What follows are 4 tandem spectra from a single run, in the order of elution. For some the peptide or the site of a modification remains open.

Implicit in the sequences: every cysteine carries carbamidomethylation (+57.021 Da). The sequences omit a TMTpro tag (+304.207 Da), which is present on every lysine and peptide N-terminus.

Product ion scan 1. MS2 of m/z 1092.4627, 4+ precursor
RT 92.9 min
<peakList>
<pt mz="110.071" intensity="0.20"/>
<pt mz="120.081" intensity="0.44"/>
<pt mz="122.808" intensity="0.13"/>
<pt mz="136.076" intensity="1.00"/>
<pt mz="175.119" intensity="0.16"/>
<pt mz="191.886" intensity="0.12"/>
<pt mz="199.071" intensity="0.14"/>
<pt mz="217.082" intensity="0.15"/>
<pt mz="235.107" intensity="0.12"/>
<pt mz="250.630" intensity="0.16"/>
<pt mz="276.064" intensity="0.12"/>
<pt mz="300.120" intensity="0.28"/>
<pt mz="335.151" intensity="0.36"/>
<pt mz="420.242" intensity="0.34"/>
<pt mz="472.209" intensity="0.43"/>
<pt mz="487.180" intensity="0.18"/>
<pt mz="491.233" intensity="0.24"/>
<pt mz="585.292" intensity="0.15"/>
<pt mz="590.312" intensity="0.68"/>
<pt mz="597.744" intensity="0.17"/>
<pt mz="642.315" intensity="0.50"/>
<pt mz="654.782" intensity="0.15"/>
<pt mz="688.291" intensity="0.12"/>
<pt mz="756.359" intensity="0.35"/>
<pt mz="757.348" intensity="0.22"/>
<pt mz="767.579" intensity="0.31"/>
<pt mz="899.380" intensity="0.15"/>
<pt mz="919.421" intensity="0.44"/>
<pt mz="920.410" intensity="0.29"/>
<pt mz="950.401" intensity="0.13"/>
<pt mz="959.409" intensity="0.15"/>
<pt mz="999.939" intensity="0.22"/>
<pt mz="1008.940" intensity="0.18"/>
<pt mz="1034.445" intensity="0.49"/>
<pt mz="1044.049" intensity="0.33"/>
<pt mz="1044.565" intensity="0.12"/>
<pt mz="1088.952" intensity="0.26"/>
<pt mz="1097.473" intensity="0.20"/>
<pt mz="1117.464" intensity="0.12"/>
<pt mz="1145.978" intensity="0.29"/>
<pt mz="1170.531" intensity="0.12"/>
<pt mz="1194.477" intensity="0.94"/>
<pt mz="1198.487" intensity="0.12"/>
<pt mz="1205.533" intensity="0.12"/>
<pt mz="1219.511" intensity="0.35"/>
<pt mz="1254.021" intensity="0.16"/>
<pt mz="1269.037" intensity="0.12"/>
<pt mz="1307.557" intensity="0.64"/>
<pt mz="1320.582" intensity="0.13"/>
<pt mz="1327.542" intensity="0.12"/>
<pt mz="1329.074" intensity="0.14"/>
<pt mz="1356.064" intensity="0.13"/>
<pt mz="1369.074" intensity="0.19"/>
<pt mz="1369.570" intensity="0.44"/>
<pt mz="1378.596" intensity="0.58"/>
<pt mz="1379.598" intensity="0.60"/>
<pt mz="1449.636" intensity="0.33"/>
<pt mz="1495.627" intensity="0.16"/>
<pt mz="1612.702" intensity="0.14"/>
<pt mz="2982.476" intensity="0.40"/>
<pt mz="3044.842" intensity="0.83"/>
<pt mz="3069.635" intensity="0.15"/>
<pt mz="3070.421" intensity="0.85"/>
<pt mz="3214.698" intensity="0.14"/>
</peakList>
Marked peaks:
immonium H	110.071
immonium F	120.081
immonium Y	136.076
y1	175.119
internal-SE-H2O	199.071
internal-SE	217.082
internal-FS	235.107
internal-CD	276.064
y2	335.151
b1	420.242
y3	472.209
y4	585.292
b3-H3PO4	590.312
y9²⁺	597.744
y5	642.315
b3	688.291
y6	756.359
b5	899.380
y7	919.421
b15-H2O²⁺	950.401
b15²⁺	959.409
b16-H2O²⁺	999.939
b16²⁺	1008.940
y8	1034.445
b17²⁺	1088.952
b18²⁺	1117.464
b19²⁺	1145.978
b20-H3PO4²⁺	1170.531
y9	1194.477
b8-H2O	1198.487
b20²⁺	1219.511
b21-H2O²⁺	1254.021
y22²⁺	1269.037
y10	1307.557
b22²⁺	1327.542
b23-H3PO4²⁺	1329.074
b23-H2O²⁺	1369.074
b23-NH3²⁺	1369.570
y11	1378.596
y11 iso1	1379.598
y12	1449.636
y13	1612.702
Rank 1: DTS(ph)PNSETSTSTTHSVCGGFSETYAALCDYNGLHCR
Probability correct: 0.80
Other contenders: DT(ph)SPNSETSTSTTHSVCGGFSETYAALCDYNGLHCR, probability 0.15
The fragments leave the site open.
Protein: Capping protein, Arp2/3 and myosin-I linker protein 3 (Carmil3, Q3UFQ8); Protein positions: 137-172; Measured neutral mass: 4365.822 Da

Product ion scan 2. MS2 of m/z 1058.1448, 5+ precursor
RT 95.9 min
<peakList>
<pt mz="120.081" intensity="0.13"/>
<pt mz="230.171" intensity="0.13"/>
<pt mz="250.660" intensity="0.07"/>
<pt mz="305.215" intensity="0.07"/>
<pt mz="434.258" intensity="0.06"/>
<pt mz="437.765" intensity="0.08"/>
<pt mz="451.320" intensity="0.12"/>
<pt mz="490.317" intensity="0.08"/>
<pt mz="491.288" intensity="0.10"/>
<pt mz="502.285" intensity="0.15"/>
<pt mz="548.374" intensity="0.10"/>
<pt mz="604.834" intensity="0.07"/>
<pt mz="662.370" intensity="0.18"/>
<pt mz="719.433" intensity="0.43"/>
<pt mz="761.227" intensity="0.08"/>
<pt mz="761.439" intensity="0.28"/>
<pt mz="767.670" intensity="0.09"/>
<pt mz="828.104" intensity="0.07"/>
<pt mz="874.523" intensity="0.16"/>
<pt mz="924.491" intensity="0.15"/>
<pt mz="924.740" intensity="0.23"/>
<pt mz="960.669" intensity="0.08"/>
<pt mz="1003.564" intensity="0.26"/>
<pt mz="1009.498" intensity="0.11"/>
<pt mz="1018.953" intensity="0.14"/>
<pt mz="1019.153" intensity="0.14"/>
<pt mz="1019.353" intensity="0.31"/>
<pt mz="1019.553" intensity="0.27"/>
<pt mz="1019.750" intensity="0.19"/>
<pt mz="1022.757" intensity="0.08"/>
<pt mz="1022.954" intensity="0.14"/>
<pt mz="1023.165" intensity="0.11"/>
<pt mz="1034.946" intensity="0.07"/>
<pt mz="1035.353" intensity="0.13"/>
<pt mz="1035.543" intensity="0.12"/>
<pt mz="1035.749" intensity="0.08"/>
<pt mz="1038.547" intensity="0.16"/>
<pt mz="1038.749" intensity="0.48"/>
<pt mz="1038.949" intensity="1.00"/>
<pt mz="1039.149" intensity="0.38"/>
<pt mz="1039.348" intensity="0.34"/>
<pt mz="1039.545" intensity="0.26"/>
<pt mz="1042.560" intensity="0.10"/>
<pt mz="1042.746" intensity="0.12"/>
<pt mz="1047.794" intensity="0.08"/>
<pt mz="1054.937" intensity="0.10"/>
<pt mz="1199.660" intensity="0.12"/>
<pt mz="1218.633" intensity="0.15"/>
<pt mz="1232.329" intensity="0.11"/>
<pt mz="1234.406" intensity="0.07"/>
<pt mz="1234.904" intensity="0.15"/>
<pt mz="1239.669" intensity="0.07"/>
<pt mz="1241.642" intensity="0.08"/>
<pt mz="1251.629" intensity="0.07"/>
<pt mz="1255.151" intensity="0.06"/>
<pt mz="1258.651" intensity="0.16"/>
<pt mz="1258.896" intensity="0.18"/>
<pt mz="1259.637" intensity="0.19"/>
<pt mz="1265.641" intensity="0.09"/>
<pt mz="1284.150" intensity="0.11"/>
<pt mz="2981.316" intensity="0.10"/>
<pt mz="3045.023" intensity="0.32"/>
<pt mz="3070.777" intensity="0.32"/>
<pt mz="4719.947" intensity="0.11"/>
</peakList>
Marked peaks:
immonium F	120.081
cleaved tag	305.215
b1	434.258
y1	451.320
b3	662.370
y7²⁺	719.433
b4	761.439
y17³⁺	828.104
b5	874.523
b6	1003.564
p-H3PO4⁵⁺	1038.547
p-H3PO4⁵⁺ iso1	1038.749
p-H3PO4⁵⁺ iso2	1038.949
p-H3PO4⁵⁺ iso3	1039.149
Rank 1: EIDVLEFGES(ph)APAASKENSAAPSPGRPQSAS(ph)PAKEEQK
Probability correct: 0.15
Other contenders: EIDVLEFGESAPAAS(ph)KENSAAPSPGRPQSAS(ph)PAKEEQK, probability 0.10; EIDVLEFGES(ph)APAASKENSAAPS(ph)PGRPQSASPAKEEQK, probability 0.05; EIDVLEFGESAPAASKENSAAPS(ph)PGRPQSAS(ph)PAKEEQK, probability 0.05; none of these, probability 0.65
The fragments leave the site open.
Measured neutral mass: 5285.688 Da

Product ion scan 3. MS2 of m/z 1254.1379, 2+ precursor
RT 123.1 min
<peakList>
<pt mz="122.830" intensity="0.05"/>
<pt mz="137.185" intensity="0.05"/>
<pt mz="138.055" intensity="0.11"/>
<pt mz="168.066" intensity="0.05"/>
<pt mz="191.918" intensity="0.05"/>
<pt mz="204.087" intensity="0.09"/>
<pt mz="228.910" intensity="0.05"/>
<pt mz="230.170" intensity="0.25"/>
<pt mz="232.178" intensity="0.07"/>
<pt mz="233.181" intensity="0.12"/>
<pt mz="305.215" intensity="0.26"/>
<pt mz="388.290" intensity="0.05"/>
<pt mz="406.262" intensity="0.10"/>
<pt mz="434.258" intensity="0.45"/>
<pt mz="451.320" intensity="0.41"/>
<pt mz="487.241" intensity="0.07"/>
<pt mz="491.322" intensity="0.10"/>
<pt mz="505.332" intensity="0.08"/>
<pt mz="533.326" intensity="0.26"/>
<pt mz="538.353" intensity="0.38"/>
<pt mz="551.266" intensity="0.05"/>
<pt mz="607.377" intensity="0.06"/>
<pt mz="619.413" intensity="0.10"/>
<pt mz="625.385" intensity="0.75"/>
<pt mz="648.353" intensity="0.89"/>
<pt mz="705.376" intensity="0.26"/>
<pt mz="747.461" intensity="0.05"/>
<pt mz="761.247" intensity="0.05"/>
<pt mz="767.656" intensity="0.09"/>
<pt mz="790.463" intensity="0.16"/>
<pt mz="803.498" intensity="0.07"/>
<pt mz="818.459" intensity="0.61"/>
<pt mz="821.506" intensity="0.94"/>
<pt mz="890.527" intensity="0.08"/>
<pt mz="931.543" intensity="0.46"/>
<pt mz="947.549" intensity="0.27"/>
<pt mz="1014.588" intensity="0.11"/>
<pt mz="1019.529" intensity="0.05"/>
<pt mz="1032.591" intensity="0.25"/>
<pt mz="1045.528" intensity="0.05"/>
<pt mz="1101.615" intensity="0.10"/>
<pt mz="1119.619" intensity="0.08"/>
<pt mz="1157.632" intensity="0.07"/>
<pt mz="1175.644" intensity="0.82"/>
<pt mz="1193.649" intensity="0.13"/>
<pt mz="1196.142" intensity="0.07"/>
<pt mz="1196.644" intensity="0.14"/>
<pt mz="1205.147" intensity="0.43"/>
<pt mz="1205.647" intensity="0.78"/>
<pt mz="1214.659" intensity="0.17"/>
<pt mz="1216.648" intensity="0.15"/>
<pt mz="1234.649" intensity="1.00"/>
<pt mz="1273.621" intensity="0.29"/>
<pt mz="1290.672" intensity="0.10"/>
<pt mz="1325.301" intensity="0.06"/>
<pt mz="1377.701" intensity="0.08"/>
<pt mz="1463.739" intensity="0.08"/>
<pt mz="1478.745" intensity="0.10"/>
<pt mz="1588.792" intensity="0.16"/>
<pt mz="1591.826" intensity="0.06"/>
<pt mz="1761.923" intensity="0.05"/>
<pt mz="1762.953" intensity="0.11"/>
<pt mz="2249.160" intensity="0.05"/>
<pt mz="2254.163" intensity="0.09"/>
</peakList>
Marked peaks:
cleaved tag	305.215
a1	406.262
b1	434.258
y1	451.320
a2	505.332
b2	533.326
y2	538.353
y3-H2O	607.377
y3	625.385
b3	648.353
b4	705.376
a5	790.463
y5-H2O	803.498
b5	818.459
y5	821.506
y6-H3PO4	890.527
b6	931.543
y7-H3PO4	947.549
b7-H2O	1014.588
b7	1032.591
y7	1045.528
b8-H2O	1101.615
b8	1119.619
y9-H3PO4	1175.644
p-H3PO4²⁺	1205.147
p-H3PO4²⁺ iso1	1205.647
b9-H2O	1216.648
b9	1234.649
y9	1273.621
y10-H3PO4	1290.672
y11-H3PO4	1377.701
y12-H3PO4	1478.745
b13-H3PO4	1588.792
y13-H3PO4	1591.826
Rank 1: EVDGLLTSDPMGS(ph)PVSSK
Probability correct: 0.99
Other contenders: none in contention
PTMs: phosphorylation on S13; Matched intensity: 81%; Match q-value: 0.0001; Protein: Ataxin-2-like protein (Atxn2l, Q7TQH0); Protein positions: 585-602; Measured neutral mass: 2506.261 Da

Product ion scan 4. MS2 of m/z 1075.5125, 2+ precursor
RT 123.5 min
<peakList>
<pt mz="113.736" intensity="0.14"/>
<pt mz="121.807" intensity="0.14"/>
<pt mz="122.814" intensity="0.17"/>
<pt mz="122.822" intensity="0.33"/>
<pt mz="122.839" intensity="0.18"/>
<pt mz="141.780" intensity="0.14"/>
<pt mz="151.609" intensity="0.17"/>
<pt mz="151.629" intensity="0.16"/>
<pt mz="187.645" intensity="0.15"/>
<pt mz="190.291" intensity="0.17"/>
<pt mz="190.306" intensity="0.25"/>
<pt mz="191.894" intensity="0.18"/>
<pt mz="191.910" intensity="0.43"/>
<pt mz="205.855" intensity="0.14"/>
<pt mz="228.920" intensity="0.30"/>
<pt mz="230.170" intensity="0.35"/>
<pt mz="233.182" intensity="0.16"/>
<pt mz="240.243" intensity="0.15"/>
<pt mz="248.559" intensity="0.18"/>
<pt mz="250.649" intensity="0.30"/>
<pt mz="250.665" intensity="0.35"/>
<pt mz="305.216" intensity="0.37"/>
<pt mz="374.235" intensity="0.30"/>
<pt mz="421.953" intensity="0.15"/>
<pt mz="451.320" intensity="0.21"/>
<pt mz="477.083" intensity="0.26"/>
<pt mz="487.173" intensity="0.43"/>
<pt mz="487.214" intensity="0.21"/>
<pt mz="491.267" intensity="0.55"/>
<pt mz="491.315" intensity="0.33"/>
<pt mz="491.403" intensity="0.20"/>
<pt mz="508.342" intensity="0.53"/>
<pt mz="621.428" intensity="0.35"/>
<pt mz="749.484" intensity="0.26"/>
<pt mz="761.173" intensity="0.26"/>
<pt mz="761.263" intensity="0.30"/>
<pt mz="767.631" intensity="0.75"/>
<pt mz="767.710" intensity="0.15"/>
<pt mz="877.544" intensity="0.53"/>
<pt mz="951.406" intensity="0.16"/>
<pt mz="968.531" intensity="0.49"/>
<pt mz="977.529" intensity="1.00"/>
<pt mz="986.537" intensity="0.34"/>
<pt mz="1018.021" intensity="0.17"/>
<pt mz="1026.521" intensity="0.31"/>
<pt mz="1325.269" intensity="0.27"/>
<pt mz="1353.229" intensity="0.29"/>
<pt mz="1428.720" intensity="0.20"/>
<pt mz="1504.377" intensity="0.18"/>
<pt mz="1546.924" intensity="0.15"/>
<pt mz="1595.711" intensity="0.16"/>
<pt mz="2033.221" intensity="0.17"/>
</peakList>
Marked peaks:
cleaved tag	305.216
y1	451.320
y2-NH3	491.315
y2	508.342
y3	621.428
y5	749.484
y7	877.544
p-H3PO4²⁺	1026.521
Rank 1: S(ph)SSS(ph)TMLDGAGALGK
Probability correct: 0.25
Other contenders: S(ph)SS(ph)STMLDGAGALGK, probability 0.20; S(ph)S(ph)SSTMLDGAGALGK, probability 0.20; S(ph)SSST(ph)MLDGAGALGK, probability 0.15; none of these, probability 0.20
The fragments leave the site open.
Measured neutral mass: 2149.010 Da

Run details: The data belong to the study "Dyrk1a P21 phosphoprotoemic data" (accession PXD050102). Origin (species): Mus musculus. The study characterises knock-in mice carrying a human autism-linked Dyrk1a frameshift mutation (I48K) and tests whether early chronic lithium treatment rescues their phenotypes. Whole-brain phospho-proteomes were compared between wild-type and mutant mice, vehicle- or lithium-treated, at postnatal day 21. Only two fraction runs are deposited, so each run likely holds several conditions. Sample details: material: whole brain; time: postnatal day 21; extract: phosphopeptide immunoaffinity enrichment. The sample was digested using trypsin. Acquisition details: instrument Orbitrap Fusion, fragmentation HCD.